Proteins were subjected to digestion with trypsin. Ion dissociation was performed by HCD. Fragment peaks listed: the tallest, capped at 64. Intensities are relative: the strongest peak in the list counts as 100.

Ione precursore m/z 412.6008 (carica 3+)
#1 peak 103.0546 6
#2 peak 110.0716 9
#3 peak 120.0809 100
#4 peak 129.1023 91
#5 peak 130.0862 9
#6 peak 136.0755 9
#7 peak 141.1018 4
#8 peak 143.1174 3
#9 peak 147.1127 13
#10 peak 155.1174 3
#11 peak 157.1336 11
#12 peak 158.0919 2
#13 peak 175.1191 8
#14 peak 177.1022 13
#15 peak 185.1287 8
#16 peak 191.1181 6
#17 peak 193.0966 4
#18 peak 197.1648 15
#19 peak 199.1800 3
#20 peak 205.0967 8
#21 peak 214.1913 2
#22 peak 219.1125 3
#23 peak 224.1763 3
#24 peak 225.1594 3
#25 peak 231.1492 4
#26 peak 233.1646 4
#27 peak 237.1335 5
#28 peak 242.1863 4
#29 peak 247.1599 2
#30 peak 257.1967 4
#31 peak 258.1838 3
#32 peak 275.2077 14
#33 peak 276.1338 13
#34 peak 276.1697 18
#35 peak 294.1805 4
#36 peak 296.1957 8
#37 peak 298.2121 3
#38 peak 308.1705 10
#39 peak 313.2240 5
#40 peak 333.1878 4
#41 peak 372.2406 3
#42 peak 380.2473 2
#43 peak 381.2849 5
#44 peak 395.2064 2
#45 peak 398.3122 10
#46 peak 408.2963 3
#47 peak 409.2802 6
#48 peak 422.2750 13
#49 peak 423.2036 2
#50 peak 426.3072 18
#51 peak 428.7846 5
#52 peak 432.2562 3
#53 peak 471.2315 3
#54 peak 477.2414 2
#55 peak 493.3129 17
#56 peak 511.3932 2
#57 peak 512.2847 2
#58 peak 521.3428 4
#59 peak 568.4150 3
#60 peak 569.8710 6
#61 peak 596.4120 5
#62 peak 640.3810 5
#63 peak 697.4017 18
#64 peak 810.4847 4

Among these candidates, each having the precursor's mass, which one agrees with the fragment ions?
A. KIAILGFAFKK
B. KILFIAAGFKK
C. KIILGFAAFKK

(A)
b and y ions with a match: 13 for A, 4 for B and 7 for C.

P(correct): 0.99
Matched peaks: imm F 120.0809; y1-H2O 129.1023; y1-NH3 130.0862; y1 147.1127; int. IA-CO 157.1336; int. GF-CO 177.1022; int. IA 185.1287; int. FA-CO 191.1181; int. GF 205.0967; a2 214.1913; int. FA 219.1125; b2-H2O 224.1763; b2-NH3 225.1594; b2 242.1863; y4++ 247.1599; y2-H2O 257.1967; y2-NH3 258.1838; y2 275.2077; int. GFA 276.1338; int. FK 276.1697; b3-NH3 296.1957; int. IAI 298.2121; b3 313.2240; b7++ 372.2406; a4 398.3122; b4-H2O 408.2963; b4-NH3 409.2802; y3 422.2750; int. GFAF 423.2036; b4 426.3072; y4 493.3129; a6 568.4150; b6 596.4120; y5 640.3810; y6 697.4017; y7 810.4847